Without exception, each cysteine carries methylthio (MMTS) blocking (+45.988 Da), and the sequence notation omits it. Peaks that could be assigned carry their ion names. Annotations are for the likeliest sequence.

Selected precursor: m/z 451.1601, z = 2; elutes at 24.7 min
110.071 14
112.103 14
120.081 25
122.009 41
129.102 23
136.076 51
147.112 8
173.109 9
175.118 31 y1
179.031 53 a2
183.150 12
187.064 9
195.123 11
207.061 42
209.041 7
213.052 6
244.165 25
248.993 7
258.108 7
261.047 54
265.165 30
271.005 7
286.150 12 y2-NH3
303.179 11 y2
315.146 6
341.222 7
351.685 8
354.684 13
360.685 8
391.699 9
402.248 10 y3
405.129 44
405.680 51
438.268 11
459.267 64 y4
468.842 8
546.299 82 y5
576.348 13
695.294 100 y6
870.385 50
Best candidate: GCCSGVQR
Match probability: 99%
Other contenders: none
Chemical formula: C31H56N12O11S4
Backbone bonds with an ion: 6 of 7
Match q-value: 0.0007
From protein: Non-specific lipid-transfer protein 5 (LTP5, Q9XFS7)
Protein positions: 52-59
Neutral mass: 900.306 Da
Residues whose order the peaks leave open: G1-C2

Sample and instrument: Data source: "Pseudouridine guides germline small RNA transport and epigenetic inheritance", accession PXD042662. Source organism: Arabidopsis thaliana. The sample: extract: anti-GFP immunoprecipitation. Peptides were produced with trypsin as the protease. Analysis was carried out on Orbitrap Exploris 480.